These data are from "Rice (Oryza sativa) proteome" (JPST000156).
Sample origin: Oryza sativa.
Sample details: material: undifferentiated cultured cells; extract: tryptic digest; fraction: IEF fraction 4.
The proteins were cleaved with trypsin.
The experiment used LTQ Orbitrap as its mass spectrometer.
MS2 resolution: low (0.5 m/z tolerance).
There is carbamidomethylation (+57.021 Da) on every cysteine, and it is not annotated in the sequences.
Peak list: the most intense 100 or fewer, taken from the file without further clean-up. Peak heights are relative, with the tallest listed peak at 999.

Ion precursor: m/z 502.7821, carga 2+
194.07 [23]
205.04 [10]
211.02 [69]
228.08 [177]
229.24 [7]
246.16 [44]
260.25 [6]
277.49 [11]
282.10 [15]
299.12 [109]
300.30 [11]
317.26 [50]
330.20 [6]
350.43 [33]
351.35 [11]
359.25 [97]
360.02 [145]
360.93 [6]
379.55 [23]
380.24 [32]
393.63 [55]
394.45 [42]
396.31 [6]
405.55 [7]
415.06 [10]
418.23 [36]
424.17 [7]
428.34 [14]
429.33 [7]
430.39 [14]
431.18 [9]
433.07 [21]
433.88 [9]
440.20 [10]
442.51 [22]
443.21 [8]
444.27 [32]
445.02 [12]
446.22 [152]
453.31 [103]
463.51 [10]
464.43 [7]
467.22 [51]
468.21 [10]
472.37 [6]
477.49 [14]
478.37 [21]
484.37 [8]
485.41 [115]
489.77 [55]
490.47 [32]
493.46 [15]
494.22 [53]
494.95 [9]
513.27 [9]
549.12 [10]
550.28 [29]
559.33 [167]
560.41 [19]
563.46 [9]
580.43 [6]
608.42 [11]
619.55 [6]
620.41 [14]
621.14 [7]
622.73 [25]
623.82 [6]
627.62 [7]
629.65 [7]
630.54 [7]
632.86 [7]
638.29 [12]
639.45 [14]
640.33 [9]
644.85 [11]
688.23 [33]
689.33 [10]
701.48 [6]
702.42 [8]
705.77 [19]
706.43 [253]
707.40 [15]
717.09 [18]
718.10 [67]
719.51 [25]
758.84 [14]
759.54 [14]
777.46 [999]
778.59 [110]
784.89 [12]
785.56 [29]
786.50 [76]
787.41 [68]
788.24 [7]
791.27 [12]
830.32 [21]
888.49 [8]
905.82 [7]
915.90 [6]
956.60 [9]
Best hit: VQAFLEAAR
Certainty: almost certain
Theoretical neutral mass: 1003.5451 Da; Matched intensity: 56%; Backbone bonds with an ion: 6 of 8; Taxon: Oryza sativa; Neutral mass: 1003.550 Da
Explained peaks:
246.16,y2
317.26,y3
706.43,y6
777.46,y7
453.31,y8++
228.08,b2
299.12,b3
830.32,b8
211.02,b2-NH3
418.23,a4
446.22,y4 or b4
559.33,y5 or b5
707.40,y6 isotope
778.59,y7 isotope